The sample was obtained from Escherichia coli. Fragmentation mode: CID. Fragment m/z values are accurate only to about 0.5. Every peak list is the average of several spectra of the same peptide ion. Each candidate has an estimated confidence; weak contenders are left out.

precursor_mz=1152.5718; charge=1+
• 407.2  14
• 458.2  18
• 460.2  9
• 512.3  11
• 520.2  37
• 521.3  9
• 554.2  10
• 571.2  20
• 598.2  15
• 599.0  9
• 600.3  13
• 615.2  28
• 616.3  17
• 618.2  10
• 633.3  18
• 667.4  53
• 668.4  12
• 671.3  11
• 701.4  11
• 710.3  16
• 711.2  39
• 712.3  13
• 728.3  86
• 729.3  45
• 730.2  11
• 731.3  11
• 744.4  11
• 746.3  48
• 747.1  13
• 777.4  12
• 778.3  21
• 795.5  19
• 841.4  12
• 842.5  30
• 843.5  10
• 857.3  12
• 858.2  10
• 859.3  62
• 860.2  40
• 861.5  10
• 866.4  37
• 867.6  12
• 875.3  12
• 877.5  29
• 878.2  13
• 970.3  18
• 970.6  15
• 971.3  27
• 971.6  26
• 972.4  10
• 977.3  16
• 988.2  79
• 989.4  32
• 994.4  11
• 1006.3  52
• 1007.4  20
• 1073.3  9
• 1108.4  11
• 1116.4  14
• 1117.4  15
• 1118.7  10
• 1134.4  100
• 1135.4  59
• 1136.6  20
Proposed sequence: GTQAQFIMEK
Confidence: confident, 99%
Elemental formula: C50H81N13O16S; Calculated monoisotopic mass: 1151.5645 Da; From protein: Adenylate kinase (adk, P69441); Location: 14-23; Taxon: Escherichia coli; Residues the ladder does not order: G1-T2
Fragment assignments:
• 407.2  14 = y3
• 458.2  18 = a5
• 460.2  9 = none
• 512.3  11 = none
• 520.2  37 = y4
• 521.3  9 = y4 iso1
• 554.2  10 = none
• 571.2  20 = none
• 598.2  15 = none
• 599.0  9 = none
• 600.3  13 = none
• 615.2  28 = b6-H2O
• 616.3  17 = none
• 618.2  10 = none
• 633.3  18 = b6
• 667.4  53 = y5
• 668.4  12 = y5 iso1
• 671.3  11 = none
• 701.4  11 = none
• 710.3  16 = none
• 711.2  39 = none
• 712.3  13 = none
• 728.3  86 = b7-H2O
• 729.3  45 = b7-H2O iso1
• 730.2  11 = none
• 731.3  11 = none
• 744.4  11 = none
• 746.3  48 = b7
• 747.1  13 = none
• 777.4  12 = y6-H2O
• 778.3  21 = none
• 795.5  19 = y6
• 841.4  12 = none
• 842.5  30 = none
• 843.5  10 = none
• 857.3  12 = none
• 858.2  10 = none
• 859.3  62 = b8-H2O
• 860.2  40 = b8-H2O iso1
• 861.5  10 = none
• 866.4  37 = y7
• 867.6  12 = y7 iso1
• 875.3  12 = none
• 877.5  29 = b8
• 878.2  13 = none
• 970.3  18 = none
• 970.6  15 = none
• 971.3  27 = none
• 971.6  26 = none
• 972.4  10 = none
• 977.3  16 = none
• 988.2  79 = b9-H2O
• 989.4  32 = none
• 994.4  11 = y8
• 1006.3  52 = b9
• 1007.4  20 = b9 iso1
• 1073.3  9 = none
• 1108.4  11 = none
• 1116.4  14 = none
• 1117.4  15 = none
• 1118.7  10 = none
• 1134.4  100 = precursor-H2O
• 1135.4  59 = none
• 1136.6  20 = none